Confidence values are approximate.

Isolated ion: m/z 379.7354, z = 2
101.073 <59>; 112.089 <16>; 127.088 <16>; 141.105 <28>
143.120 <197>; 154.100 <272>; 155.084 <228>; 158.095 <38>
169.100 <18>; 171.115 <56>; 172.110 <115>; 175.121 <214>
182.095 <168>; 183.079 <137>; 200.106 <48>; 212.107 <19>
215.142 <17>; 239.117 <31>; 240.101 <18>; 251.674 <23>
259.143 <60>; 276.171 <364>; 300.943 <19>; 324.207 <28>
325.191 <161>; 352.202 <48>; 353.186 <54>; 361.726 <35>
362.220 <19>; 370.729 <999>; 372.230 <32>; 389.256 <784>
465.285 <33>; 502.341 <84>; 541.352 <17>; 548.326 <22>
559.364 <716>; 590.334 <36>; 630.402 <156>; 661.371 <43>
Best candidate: QAGLLTR
Match confidence: 99%
Formula: C32H59N11O10; Bonds covered: 6 of 6; Protein: Small ribosomal subunit protein uS9 (rpsI, A0A1D2KUU8); Order not fixed by the main ion series: none
Annotation:
101.073 <59> (a1); 112.089 <16> (imm. R-NH3); 127.088 <16> (?); 141.105 <28> (?)
143.120 <197> (GL-CO internal); 154.100 <272> (?); 155.084 <228> (?); 158.095 <38> (y1-NH3)
169.100 <18> (?); 171.115 <56> (GL internal); 172.110 <115> (a2); 175.121 <214> (y1)
182.095 <168> (b2-H2O); 183.079 <137> (b2-NH3); 200.106 <48> (b2); 212.107 <19> (?)
215.142 <17> (LT internal); 239.117 <31> (b3-H2O); 240.101 <18> (b3-NH3); 251.674 <23> (y4(2+))
259.143 <60> (y2-NH3); 276.171 <364> (y2); 300.943 <19> (?); 324.207 <28> (?)
325.191 <161> (?); 352.202 <48> (b4-H2O); 353.186 <54> (b4-NH3); 361.726 <35> (?)
362.220 <19> (?); 370.729 <999> (precursor-H2O(2+)); 372.230 <32> (y3-NH3); 389.256 <784> (y3)
465.285 <33> (b5-H2O); 502.341 <84> (y4); 541.352 <17> (y5-H2O); 548.326 <22> (?)
559.364 <716> (y5); 590.334 <36> (?); 630.402 <156> (y6); 661.371 <43> (?)

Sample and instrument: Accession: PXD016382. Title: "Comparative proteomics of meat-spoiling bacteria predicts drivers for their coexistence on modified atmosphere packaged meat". The enzyme used for digestion was trypsin. Recorded with HCD fragmentation (instrument: Q Exactive HF-X).